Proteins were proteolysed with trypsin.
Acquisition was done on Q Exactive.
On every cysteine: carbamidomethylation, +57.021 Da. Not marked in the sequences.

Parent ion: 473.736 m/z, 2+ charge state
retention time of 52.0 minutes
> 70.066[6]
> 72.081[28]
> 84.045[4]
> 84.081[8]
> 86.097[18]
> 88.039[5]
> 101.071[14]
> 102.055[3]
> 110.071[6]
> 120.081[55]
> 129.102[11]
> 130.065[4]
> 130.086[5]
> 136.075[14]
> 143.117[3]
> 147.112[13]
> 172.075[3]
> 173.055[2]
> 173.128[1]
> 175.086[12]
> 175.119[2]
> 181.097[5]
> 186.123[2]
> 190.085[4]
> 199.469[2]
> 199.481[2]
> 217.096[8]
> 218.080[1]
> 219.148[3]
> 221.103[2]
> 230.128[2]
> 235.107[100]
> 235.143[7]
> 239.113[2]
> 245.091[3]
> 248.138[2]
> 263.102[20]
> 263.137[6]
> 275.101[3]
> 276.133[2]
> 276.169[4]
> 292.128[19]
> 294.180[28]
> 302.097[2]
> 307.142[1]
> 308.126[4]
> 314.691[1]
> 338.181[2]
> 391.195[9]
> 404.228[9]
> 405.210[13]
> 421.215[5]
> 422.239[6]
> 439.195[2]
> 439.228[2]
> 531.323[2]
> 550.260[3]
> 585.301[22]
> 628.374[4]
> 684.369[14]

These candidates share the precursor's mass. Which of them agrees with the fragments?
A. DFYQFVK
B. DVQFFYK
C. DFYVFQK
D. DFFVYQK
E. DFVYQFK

Result: E, DFVYQFK.

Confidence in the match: secure, 99%
Peaks accounted for: 72.08 -> V immonium, 84.05 -> Q-NH3 immonium, 84.08 -> K-NH3 immonium, 88.04 -> a1+, 101.07 -> Q immonium, 120.08 -> F immonium, 129.10 -> y1-H2O+, 130.09 -> y1-NH3+, 136.08 -> Y immonium, 147.11 -> y1+, 235.11 -> a2+, 235.14 -> internal VY-CO, 245.09 -> b2-H2O+, 248.14 -> internal QF-CO, 263.10 -> b2+, 263.14 -> internal VY, 276.13 -> internal QF, 276.17 -> y2-H2O+, 292.13 -> internal YQ, 294.18 -> y2+, 391.20 -> internal VYQ, 404.23 -> y3-H2O+, 405.21 -> y3-NH3+, 422.24 -> y3+, 439.20 -> internal YQF, 585.30 -> y4+, 684.37 -> y5+